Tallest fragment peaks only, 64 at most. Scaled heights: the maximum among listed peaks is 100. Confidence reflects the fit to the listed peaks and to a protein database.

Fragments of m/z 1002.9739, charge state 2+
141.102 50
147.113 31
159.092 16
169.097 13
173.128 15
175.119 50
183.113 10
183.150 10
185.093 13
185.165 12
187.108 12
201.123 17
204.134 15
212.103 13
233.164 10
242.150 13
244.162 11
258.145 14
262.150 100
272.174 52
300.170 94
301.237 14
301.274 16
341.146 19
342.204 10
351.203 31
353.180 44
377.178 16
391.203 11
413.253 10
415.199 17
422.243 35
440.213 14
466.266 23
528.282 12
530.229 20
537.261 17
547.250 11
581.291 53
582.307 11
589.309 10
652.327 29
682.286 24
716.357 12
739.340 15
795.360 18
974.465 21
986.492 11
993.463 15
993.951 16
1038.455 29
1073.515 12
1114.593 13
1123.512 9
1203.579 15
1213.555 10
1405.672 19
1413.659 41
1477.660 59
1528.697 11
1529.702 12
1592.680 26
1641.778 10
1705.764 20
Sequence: IWLDPNEVNEISM[+15.9949]AN[+0.9840]SR (prob. 99%)
Formula: C85H133N23O31S; Theoretical neutral mass: 2003.9259 Da; Error: +3.7 ppm; Backbone bonds with an ion: 9 of 16; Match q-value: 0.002; Observed mass: 2003.933 Da
Identified fragments: 159.092 = immonium W, 175.119 = y1, 262.150 = y2, 272.174 = a2, 300.170 = b2, 341.146 = int. PNE, 377.178 = y3, 413.253 = b3, 415.199 = int. WLD, 440.213 = int. LDPN, 528.282 = b4, 682.286 = y6, 739.340 = y13++, 795.360 = y7, 993.951 = prec-H2O++, 1038.455 = y9, 1073.515 = y10-CH4SO, 1413.659 = y13-CH4SO, 1477.660 = y13, 1592.680 = y14, 1641.778 = y15-CH4SO, 1705.764 = y15

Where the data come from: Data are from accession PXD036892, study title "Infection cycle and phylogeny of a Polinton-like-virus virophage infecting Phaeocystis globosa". The study isolates and characterises a virophage (PgVV-14T) that co-infects the alga Phaeocystis globosa together with the giant virus PgV-14T. Proteomics was done on purified viral particles, a virophage-only lysate, and infected versus control cells at early, middle and late infection (4, 6 and 8 h). The proteins had been digested by trypsin. Fragmentation method: HCD.